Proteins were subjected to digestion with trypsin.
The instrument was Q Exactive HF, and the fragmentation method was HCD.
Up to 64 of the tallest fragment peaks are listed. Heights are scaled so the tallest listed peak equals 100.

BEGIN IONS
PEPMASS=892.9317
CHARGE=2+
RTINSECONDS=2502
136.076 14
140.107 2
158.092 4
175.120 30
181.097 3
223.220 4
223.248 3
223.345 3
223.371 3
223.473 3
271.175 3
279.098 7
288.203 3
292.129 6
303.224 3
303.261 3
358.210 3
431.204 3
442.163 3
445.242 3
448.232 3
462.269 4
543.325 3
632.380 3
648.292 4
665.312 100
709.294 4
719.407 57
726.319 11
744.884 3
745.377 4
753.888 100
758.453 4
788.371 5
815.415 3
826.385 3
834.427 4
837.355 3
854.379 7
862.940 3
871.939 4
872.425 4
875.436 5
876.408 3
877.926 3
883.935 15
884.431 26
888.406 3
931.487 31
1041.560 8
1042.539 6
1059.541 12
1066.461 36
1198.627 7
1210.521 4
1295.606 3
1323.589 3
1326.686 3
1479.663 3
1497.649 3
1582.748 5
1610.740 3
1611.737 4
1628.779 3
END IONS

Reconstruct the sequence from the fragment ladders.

The precursor at m/z 892.9317, charge 2+, has a neutral mass of 1783.849 Da.

y ions read from the C-terminal end; the starting point is water plus a proton (19.018):
y1 175.120: +156.102 = R
y2 288.203: +113.083 = L/I
y4 462.269: +174.066 = a gap (could be A + C, or S + S, in either order)
y6 632.380: +170.111 = a gap (could be A + V, or G + L/I, in either order)
y7 719.407: +87.027 = S
y8 834.427: +115.020 = D
y9 931.487: +97.060 = P
y10 1059.541: +128.054 = Q
From the last y ion up to MH+: 725.32 = a stretch of undetermined residues

Beginning at a proton (1.007), read the b ions from the N-terminus:
b2 279.098: +278.091 = a gap (could be D + Y, or F + M, or M + M(+15.99), in either order)
b3 442.163: +163.065 = Y
b5 726.319: +284.156 = a gap (could be Q + R, in either order)
b6 854.379: +128.060 = Q
b8 1066.461: +212.082 = a gap (could be D + P, in either order)
b10 1210.521: +144.060 = a gap (could be G + S, in either order)
b11 1323.589: +113.068 = L/I
b13 1497.649: +174.060 = a gap (could be A + C, or S + S, in either order)
b14 1610.740: +113.091 = L/I
Beyond the last b ion, up to the whole peptide (MH+, less water): 156.11 = R

The complement of y 632.380 lies 57.04 from b 1210.521: G

Putting the steps together: [278.091]Y[284.156]QPDSGL[174.060]LR. This is not a full sequence. Read L as L or I.

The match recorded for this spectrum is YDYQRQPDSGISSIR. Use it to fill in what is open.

Gap 278.091 -> YD (278.090)
Gap 284.156 -> QR (284.160)
Gap 174.060 -> SS (174.064)
Its calculated mass is 1783.849 Da, and the precursor gives 1783.849.

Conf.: confident, 99%
Marked peaks: imm. Y = 136.076 | y1-NH3 = 158.092 | y1 = 175.120 | y2-NH3 = 271.175 | b2 = 279.098 | y2 = 288.203 | internal YQ = 292.129 | y3-NH3 = 358.210 | b3 = 442.163 | y4-NH3 = 445.242 | internal YQR = 448.232 | y4 = 462.269 | y6 = 632.380 | b5-NH3 = 709.294 | y7 = 719.407 | b5 = 726.319 | y13-H2O++ = 744.884 | y13-NH3++ = 745.377 | y13++ = 753.888 | a6 = 826.385 | y8 = 834.427 | b6-NH3 = 837.355 | b6 = 854.379 | precursor-H2O++ = 883.935 | precursor-NH3++ = 884.431 | y9 = 931.487 | y10 = 1059.541 | b8 = 1066.461 | y11-NH3 = 1198.627 | b10 = 1210.521 | a11 = 1295.606 | b11 = 1323.589 | y12-NH3 = 1326.686 | b13-H2O = 1479.663 | b13 = 1497.649 | a14 = 1582.748 | b14 = 1610.740 | b14 isotope = 1611.737